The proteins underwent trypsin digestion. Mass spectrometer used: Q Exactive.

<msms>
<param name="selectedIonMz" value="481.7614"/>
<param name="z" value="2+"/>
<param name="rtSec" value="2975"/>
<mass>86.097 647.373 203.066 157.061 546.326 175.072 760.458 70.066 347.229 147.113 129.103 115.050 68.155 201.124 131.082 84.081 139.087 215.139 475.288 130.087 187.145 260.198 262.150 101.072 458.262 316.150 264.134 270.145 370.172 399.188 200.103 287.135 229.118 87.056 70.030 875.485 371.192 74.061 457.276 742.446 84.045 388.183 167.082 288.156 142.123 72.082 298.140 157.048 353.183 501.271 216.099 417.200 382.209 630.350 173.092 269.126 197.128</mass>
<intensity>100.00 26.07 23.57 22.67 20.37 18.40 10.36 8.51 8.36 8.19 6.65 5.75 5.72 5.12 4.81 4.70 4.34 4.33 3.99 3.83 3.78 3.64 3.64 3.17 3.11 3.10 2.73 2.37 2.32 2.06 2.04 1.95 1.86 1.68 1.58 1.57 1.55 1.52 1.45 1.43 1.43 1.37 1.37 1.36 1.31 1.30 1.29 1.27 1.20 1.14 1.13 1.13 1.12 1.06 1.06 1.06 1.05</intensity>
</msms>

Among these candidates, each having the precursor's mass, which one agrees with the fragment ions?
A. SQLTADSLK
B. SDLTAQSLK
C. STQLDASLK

Option: B; peptide: SDLTAQSLK. Series b and y, matched ions: 6 for A, 11 for B and 4 for C.

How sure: 0.99
Interpreted peaks: y1+ at 147.11; y2+ at 260.20; y3+ at 347.23; y4+ at 475.29; y5+ at 546.33; y6+ at 647.37; y7+ at 760.46; y8+ at 875.49; b2+ at 203.07; b3+ at 316.15; b4+ at 417.20; y1-H2O+ at 129.10; y1-NH3+ at 130.09; y4-H2O+ at 457.28; y4-NH3+ at 458.26; y6-NH3+ at 630.35; y7-H2O+ at 742.45; b3-H2O+ at 298.14; b4-H2O+ at 399.19; a2+ at 175.07; a3+ at 288.16; internal-TA at 173.09; internal-LT-CO at 187.15; internal-LT-H2O at 197.13; internal-AQ at 200.10; internal-SL at 201.12; internal-LT at 215.14; internal-QS at 216.10; internal-DL at 229.12; internal-AQS-H2O at 269.13; internal-AQS at 287.14; internal-TAQS at 388.18; immonium T at 74.06; immonium Q-NH3 at 84.05; immonium K-NH3 at 84.08; immonium L/I at 86.10; immonium Q at 101.07